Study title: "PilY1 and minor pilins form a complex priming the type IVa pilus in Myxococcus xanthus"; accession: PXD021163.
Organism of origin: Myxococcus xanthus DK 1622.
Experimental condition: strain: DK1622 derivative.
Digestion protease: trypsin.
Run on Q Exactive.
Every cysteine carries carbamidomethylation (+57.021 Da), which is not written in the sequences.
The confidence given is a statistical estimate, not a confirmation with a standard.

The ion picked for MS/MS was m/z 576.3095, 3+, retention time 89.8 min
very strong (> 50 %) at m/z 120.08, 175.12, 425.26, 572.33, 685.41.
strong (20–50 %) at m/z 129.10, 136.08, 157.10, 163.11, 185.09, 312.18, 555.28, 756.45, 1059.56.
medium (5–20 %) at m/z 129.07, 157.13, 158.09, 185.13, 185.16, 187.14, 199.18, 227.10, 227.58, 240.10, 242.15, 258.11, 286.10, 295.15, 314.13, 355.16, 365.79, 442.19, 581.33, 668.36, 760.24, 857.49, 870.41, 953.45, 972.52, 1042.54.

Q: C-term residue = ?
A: Arginine, i.e. R.

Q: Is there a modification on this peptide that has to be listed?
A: No.

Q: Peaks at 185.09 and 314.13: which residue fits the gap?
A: Delta = 129.04; match: glutamate (E) (residue mass 129.04).

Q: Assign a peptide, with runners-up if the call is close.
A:
#1 SPEQLLSDTALFLHR: near certain

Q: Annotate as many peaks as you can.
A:
- 120.08: imm. F
- 157.10: a2
- 157.13: int AL-CO
- 158.09: y1-NH3
- 175.12: y1
- 185.09: b2
- 185.13: int AL
- 227.10: int PE
- 240.10: int EQ-H2O
- 242.15: int QL
- 258.11: int EQ
- 295.15: y2-NH3
- 312.18: y2
- 314.13: b3
- 355.16: int PEQ
- 425.26: y3
- 442.19: b4
- 555.28: b5
- 572.33: y4
- 581.33: int PEQLL
- 668.36: b6
- 685.41: y5
- 756.45: y6
- 857.49: y7
- 870.41: b8
- 953.45: b9-H2O
- 972.52: y8
- 1042.54: y9-NH3
- 1059.56: y9

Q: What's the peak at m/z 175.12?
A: At m/z 175.12 the ion is y1, which denotes the last residue (R), charge 1+.

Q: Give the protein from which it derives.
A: histidine kinase (MXAN_6735, Q1CXM1), residues 2318 to 2332.

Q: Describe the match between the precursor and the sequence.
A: The expected m/z is 576.3089, making the error +1.0 ppm.